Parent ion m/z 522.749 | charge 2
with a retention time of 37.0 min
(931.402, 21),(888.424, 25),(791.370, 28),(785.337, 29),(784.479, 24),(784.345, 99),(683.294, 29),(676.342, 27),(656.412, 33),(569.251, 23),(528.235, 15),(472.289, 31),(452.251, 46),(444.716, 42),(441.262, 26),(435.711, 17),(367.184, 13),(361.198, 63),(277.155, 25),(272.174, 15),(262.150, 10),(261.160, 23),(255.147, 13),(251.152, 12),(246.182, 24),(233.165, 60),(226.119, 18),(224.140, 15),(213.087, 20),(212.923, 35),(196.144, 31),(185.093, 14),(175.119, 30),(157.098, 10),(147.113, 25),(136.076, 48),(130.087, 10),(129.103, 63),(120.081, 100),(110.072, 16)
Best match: LFTNFC(+57.02)SR, 0.99
Modified residues: carbamidomethylation on C6
Chemical formula: C46H69N13O13S
Intensity explained: 33%
Source protein: Protein-lysine N-trimethyltransferase SMYD5 (smyd5, F1RET2)
Taxon: Danio rerio
Measured neutral mass: 1043.483 Da
Stretches of unproven order: F5-C6
Fragment annotation:
175.119: y1+
262.150: y2+
569.251: y4+
683.294: y5+
784.345: y6+
931.402: y7+
261.160: b2+
233.165: a2+
120.081: immonium F

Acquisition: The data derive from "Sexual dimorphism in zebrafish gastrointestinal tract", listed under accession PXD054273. organism=Danio rerio. Conditions of this sample: material: gastrointestinal tract. The protease here was trypsin. Fragmentation was carried out by HCD, with Q Exactive HF as the instrument.